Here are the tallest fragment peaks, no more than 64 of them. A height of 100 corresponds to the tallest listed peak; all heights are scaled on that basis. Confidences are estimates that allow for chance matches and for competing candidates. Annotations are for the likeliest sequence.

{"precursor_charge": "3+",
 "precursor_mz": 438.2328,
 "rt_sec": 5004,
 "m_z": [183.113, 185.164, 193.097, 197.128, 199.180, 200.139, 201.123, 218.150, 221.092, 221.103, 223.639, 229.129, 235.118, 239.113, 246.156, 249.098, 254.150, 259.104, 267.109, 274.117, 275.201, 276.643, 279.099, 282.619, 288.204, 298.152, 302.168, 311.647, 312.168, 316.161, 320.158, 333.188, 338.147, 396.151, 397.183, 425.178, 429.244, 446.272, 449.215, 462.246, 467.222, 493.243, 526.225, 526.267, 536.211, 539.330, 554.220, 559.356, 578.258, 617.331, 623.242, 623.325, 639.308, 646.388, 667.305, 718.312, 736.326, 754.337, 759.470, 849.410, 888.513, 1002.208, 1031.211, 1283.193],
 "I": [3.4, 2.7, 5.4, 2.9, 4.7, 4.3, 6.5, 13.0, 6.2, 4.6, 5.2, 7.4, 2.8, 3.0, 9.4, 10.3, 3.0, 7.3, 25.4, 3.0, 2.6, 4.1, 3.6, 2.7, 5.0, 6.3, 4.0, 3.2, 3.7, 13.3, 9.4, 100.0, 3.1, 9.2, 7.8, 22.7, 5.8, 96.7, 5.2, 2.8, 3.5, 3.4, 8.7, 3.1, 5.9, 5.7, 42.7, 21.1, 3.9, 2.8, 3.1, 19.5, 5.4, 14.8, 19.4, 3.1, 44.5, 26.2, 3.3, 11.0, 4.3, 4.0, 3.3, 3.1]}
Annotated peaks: 333.188: y3, 446.272: y4, 736.326: b7-18, 554.220: b5, 754.337: b7, 267.109: internal-EH, 425.178: b4, 559.356: y5, 667.305: b6, 646.388: y6, 316.161: y3-17, 849.410: b8-18, 249.098: internal-EH-18, 246.156: y2, 396.151: internal-EHE, 526.225: a5, 397.183: a4, 229.129: y2-17, 201.123: internal-IS, 536.211: b5-18, 429.244: y4-17, 639.308: a6, 223.639: y4(2+), 888.513: y8, 467.222: internal-HEIS, 183.113: internal-IS-18, 759.470: y7, 338.147: internal-AEH, 239.113: internal-EH-28
First choice: SAEHEISIISAR
Probability correct: 99%
Monoisotopic mass: 1311.6783 Da | Precursor error: -1.3 ppm | Explained intensity: 76% | Bonds covered: 7 of 11 | Protein: D-alanine--D-alanine ligase (ddl, Q8KCR8) | Organism: Chlorobaculum tepidum | Order not shown by the fragments: S1-H4, A11-R12

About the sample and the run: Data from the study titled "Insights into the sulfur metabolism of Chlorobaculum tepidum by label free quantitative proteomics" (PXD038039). This sample is of Chlorobaculum tepidum TLS origin. Recorded for this sample: material: whole cell lysate; time: 40 hours post incubation. Proteins were subjected to digestion with trypsin. Which fragmentation method? HCD.